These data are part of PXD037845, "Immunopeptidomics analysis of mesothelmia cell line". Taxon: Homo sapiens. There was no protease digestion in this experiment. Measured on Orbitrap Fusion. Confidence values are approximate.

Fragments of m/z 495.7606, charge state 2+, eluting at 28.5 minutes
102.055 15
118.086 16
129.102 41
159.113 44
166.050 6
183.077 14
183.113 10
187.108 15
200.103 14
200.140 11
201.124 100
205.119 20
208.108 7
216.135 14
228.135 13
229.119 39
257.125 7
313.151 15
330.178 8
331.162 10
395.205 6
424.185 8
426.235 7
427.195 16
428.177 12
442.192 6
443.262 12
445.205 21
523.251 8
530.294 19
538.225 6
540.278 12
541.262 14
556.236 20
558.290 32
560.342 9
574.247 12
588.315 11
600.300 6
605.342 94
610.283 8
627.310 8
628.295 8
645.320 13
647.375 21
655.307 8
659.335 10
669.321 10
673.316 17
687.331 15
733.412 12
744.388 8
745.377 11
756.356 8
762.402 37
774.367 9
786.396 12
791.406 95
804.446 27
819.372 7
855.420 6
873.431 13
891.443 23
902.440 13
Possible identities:
- VEDSKNLSV (confidence 0.99)
Modifications: none
Chemical formula: C41H71N11O17
Monoisotopic mass: 989.5029 Da
Error: +3.7 ppm
Intensity explained: 40%
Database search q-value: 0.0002
Protein's organism: Homo sapiens
Measured neutral mass: 989.507 Da
Stretches of unproven order: K5-N6
Fragment assignments:
- 201.124: a2
- 229.119: b2
- 762.402: y7
- 891.443: y8
- 647.375: y6
- 445.205: int DSKN
- 205.119: y2
- 673.316: b6
- 118.086: y1
- 187.108: y2-H2O
- 313.151: int DSK-H2O
- 102.055: imm E
- 541.262: b5-H2O
- 873.431: b8
- 645.320: a6
- 443.262: int SKNL
- 786.396: b7
- 745.377: y7-NH3
- 331.162: int DSK
- 560.342: y5
- 330.178: int SKN
- 655.307: b6-H2O
- 744.388: y7-H2O
- 855.420: b8-H2O